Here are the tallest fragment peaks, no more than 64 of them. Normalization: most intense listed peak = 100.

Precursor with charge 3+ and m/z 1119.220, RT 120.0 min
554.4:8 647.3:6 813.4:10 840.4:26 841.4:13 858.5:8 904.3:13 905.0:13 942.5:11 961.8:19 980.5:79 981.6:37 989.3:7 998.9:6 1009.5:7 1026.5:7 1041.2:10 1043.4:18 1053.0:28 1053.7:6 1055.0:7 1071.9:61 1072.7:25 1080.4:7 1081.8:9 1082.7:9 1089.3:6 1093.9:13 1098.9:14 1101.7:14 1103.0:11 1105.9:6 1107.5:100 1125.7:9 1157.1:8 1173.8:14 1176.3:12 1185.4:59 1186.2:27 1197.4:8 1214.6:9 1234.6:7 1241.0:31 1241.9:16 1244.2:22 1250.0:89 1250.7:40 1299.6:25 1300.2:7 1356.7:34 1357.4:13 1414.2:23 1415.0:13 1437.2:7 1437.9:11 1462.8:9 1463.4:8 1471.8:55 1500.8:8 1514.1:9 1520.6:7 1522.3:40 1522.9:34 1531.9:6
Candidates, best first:
1. EALTDDNVEGVAGYDGLSLSQQIPLSEHVYK[Label:13C(6)15N(2)] [99%]
PTMs: a heavy SILAC label on K31; Formula: C140[13C]6H227N35[15N]2O53; Monoisotopic mass: 3354.6347 Da; Matched intensity: 51%; Backbone bonds with an ion: 12 of 30; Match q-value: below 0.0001; Protein match: D-lactate dehydrogenase (NWMN_2459, A0A0H3KAJ0); Position in protein: 33-63; Protein's organism: Staphylococcus aureus
Marked peaks:
| m/z | ion |
|---|---|
| 1107.5 | y20(2+) |
| 1250.0 | y23(2+) |
| 980.5 | y8 |
| 1071.9 | y19(2+) |
| 1185.4 | y22(2+) |
| 981.6 | y8+i |
| 1356.7 | y25(2+) |
| 840.4 | b8-H2O |
| 1299.6 | y24(2+) |
| 1414.2 | y26(2+) |
| 961.8 | y17(2+) |
| 1043.4 | y18(2+) |
| 904.3 | y16(2+) or b18(2+) |
| 841.4 | b8-H2O+i |
| 1176.3 | y22-H2O(2+) |
| 1214.6 | b12 |
| 554.4 | y4 |
| 1157.1 | y21(2+) |
| 858.5 | b8 |
| 1026.5 | b10-H2O |
| 1531.9 | y13-H2O |

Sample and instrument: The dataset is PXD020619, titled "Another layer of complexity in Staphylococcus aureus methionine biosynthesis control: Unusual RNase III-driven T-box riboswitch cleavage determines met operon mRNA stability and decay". The sample comes from Staphylococcus aureus subsp. aureus str. Newman. The enzyme used for digestion was trypsin. Fragmentation technique: CID. Fragment masses are of low resolution, good to about 0.5 m/z.